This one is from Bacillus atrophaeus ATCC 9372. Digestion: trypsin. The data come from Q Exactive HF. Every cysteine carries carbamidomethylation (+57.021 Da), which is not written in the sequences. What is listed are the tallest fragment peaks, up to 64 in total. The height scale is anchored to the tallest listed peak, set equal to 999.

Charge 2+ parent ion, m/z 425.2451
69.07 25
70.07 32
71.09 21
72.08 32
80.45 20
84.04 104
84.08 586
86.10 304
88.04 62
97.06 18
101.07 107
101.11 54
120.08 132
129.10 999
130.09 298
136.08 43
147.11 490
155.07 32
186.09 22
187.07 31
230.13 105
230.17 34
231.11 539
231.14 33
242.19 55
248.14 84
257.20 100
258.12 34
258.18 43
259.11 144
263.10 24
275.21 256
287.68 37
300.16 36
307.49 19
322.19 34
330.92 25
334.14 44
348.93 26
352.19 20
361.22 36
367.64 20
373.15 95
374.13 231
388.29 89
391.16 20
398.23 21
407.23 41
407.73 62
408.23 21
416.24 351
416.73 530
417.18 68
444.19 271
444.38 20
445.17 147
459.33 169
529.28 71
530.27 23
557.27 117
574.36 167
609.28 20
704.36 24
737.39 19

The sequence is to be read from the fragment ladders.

The precursor has m/z 425.2451 and charge 2+, which gives a neutral mass of 848.476 Da.

Reading the y ions from the C-terminus, with water plus a proton (19.018) as the start:
y1 147.11: +128.09 = K
y2 275.21: +128.10 = K
y3 388.29: +113.08 = L/I
y4 459.33: +71.04 = A
y5 574.36: +115.03 = D
Whole peptide (MH+) minus the last y ion: 275.12 = a gap consistent with F + Q, or K + M(+15.99)

From these steps alone: [275.12 Da]DALKK. Mass does not tell L from I, so L stands for either.

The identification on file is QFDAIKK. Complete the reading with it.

275.12 = QF (calculated 275.127)
The peptide's calculated mass is 848.476 Da.

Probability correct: 99%
Fragment annotation: Imm-Q-NH3 at 84.04, Imm-K-NH3 at 84.08, Imm-L/I at 86.10, Imm-D at 88.04, a1 at 101.07, Imm-K at 101.11, Imm-F at 120.08, y1-H2O at 129.10, y1-NH3 at 130.09, y1 at 147.11, DA internal at 187.07, y4²⁺ at 230.17, IK internal at 242.19, a2 at 248.14, y2-H2O at 257.20, b2-H2O at 258.12, y2-NH3 at 258.18, b2-NH3 at 259.11, FD internal at 263.10, y2 at 275.21, y5²⁺ at 287.68, DAI internal at 300.16, FDA internal at 334.14, b6²⁺ at 352.19, y6²⁺ at 361.22, b3-H2O at 373.15, b3-NH3 at 374.13, y3 at 388.29, b3 at 391.16, precursor-H2O²⁺ at 416.24, precursor-NH3²⁺ at 416.73, b4-H2O at 444.19, b4-NH3 at 445.17, y4 at 459.33, b5-H2O at 557.27, y5 at 574.36